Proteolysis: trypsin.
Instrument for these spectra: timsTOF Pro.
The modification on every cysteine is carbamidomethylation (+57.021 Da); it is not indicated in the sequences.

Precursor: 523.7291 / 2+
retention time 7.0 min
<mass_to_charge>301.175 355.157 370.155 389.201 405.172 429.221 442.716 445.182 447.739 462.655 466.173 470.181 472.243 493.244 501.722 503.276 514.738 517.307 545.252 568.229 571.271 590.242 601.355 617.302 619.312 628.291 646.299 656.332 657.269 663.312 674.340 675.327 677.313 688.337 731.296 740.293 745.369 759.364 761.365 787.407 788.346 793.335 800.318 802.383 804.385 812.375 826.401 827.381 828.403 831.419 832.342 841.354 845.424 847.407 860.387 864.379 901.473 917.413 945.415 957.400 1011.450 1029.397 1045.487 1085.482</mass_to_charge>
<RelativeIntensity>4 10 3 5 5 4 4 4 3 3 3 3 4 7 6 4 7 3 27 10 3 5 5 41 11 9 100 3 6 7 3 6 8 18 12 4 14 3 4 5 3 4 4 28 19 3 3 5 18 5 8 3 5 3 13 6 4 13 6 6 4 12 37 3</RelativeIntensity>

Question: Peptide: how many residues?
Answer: The peptide is 10 residues long.

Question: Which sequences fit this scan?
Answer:
1. EGDVTDEGPK | confident, 99%

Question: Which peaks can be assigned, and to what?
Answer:
545.252  y5
628.291  y6-18
646.299  y6
745.369  y7
860.387  y8
917.413  y9

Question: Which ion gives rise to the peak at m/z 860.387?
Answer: m/z 860.387 corresponds to y8, i.e. the last 8 residues (DVTDEGPK), charge 1+.

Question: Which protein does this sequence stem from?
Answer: Ubiquitin fusion degradation protein 1 (PDIGIT_LOCUS6417, A0A9W4XIN7), residues 356 to 365.

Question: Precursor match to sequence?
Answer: Referenced to the computed m/z of 523.7355, the error is -12.2 ppm.